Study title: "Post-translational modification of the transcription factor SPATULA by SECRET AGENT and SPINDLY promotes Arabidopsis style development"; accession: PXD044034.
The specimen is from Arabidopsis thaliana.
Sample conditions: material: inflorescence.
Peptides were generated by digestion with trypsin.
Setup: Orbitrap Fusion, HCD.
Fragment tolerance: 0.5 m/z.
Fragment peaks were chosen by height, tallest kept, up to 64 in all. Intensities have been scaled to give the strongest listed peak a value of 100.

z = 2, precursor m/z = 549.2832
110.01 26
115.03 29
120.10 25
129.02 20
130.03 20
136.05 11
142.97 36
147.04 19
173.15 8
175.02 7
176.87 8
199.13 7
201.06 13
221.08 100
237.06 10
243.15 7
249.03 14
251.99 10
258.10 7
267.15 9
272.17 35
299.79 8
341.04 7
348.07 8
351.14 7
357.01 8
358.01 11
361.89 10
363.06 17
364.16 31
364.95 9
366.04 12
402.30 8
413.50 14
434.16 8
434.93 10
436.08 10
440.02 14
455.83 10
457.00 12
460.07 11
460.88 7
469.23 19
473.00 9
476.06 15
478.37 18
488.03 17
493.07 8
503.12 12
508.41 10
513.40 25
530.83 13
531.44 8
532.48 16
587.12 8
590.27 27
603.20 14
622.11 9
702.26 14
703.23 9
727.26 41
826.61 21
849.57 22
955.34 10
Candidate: AAEVHNLSEK
Estimated probability: 99%
Mods: none
Calculated mass: 1096.5513 Da
Error: +0.5 ppm
Share of listed intensity explained: 34%
Backbone bonds with an ion: 7 of 9
Order not fixed by the main ion series: S8-E9
Annotated peaks: 110.01 -> imm(H), 115.03 -> a2, 129.02 -> y1-H2O, 142.97 -> b2, 147.04 -> y1, 258.10 -> y2-H2O, 272.17 -> b3, 363.06 -> y3, 364.16 -> y6++, 476.06 -> y4 or b9++, 478.37 -> y8++, 590.27 -> y5, 622.11 -> b6, 727.26 -> y6, 955.34 -> y8